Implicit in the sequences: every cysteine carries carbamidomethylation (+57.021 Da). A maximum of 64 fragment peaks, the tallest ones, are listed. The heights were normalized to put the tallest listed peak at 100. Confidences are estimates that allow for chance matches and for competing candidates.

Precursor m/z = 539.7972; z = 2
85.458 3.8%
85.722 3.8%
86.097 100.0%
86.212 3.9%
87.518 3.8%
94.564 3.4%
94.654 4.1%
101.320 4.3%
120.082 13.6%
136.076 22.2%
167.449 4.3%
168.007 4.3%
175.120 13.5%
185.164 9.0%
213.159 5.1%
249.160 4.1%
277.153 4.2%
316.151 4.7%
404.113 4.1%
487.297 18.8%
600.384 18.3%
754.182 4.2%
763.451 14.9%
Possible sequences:
1. SDLYLAQLR [secure]
Modifications: none
Theoretical neutral mass: 1077.5819 Da
Explained intensity: 74%
Backbone bonds with an ion: 4 of 8
Source protein: Hyphal anastamosis-8 protein (SMACR_00631, A0A8S8ZWK7)
Protein's organism: Sordaria macrospora
Precursor neutral mass: 1077.580 Da
Assignments: 86.10 [imm(L/I)]; 136.08 [imm(Y)]; 175.12 [y1]; 249.16 [int LY-CO]; 277.15 [int LY]; 316.15 [b3]; 487.30 [y4]; 600.38 [y5]; 763.45 [y6]

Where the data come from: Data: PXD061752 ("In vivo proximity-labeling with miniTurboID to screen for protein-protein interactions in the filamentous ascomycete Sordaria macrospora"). The sample was taken from Sordaria macrospora. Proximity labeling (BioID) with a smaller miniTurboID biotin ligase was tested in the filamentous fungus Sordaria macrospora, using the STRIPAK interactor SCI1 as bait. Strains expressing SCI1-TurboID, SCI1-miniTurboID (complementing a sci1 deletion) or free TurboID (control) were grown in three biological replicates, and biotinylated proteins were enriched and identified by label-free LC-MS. Digestion was done with trypsin. Data were collected on Q Exactive HF. Fragments with a clear isotope pattern were recalculated as singly charged ions.